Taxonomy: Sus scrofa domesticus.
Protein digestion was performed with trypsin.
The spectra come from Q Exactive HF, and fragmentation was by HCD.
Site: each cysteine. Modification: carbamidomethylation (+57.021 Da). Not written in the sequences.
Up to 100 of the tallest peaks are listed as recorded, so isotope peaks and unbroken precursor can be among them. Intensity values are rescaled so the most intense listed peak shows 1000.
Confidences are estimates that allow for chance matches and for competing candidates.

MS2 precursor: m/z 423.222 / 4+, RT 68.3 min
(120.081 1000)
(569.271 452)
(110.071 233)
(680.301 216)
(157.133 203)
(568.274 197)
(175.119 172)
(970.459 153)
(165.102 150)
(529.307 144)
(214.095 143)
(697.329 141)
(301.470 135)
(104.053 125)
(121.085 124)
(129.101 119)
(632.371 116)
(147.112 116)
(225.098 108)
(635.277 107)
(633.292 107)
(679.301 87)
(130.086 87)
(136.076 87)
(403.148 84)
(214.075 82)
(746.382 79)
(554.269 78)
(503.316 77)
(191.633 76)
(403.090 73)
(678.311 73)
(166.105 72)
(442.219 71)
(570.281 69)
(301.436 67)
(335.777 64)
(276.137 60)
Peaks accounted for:
175.119  y1 +R
633.292  y5
746.382  y6 +I
442.219  y7 2+ +H
970.459  y8 +S
554.269  y9 2+ +H
157.133  a2
110.071  imm(H)
Rank 1: ALADLVHSHIQSNER [90%]
PTMs: none
Molecular formula: C71H116N24O24
Theoretical neutral mass: 1688.8594 Da
Bond coverage: 6 of 14
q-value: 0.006
From protein: Ferrochelatase (FECH, D0G7F9)
Position in protein: 378-392
Precursor neutral mass: 1688.859 Da
Residues whose order the peaks leave open: A1-V6, Q11-E14